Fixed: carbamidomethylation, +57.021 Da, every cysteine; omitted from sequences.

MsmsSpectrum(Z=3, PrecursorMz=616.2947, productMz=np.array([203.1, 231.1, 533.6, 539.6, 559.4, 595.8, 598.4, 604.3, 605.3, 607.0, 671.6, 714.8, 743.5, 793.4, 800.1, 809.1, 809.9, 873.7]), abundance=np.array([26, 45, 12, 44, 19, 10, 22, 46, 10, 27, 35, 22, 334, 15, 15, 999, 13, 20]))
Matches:
  TEMGSNPTELDQVNRR - strong
Elemental formula: C73H123N25O29S | Precursor mass error: -0.9 ppm | Bonds covered: 5 of 15 | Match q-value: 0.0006
Assigned peaks: 203.1: a(2) | 231.1: b(2) | 539.6: y(14)+++ | 671.6: y(11)++ | 714.8: y(12)++ | 743.5: y(13)++ | 809.1: y(14)++ | 873.7: y(15)++

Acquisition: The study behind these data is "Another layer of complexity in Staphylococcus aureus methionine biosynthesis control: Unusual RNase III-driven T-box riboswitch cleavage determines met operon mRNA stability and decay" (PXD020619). This sample is of Staphylococcus aureus subsp. aureus str. Newman origin. The sample: strain: Newman; material: cells; medium: chemically defined medium without methionine; treatment: methionine addition after methionine deprivation; dose: 10 mM methionine. Peptides were produced with trypsin as the protease. Fragment tolerance: 0.5 m/z.